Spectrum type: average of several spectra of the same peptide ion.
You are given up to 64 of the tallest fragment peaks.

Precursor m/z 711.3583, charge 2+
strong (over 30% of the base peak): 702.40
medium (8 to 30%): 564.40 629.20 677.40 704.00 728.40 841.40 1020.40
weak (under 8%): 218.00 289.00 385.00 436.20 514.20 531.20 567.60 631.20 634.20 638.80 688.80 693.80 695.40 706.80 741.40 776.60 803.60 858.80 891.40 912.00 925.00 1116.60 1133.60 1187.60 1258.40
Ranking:
1) QC[Carbamidomethyl]IEDVIQFAAK [secure, 99%]
Formula: C62H100N16O20S; Monoisotopic mass: 1420.7021 Da; Intensity explained: 73%; Source protein: Alanine aminotransferase 2-like (gpt2l, Q6NYL5); Position in protein: 306-317; Organism: Danio rerio; Residues whose order the peaks leave open: Q1-I3, F9-A10, A11-K12
Annotation:
218.00,y2
385.00,b3-NH3
436.20,y4
514.20,b4-NH3
531.20,b4
564.40,y5
629.20,b5-NH3
677.40,y6
702.40,parent-H2O++
728.40,b6-NH3
776.60,y7
841.40,b7-NH3
891.40,y8
1020.40,y9
1187.60,b10-NH3

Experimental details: The sample is from Danio rerio. Ion dissociation was performed by CID. Fragment tolerance: 0.5 m/z.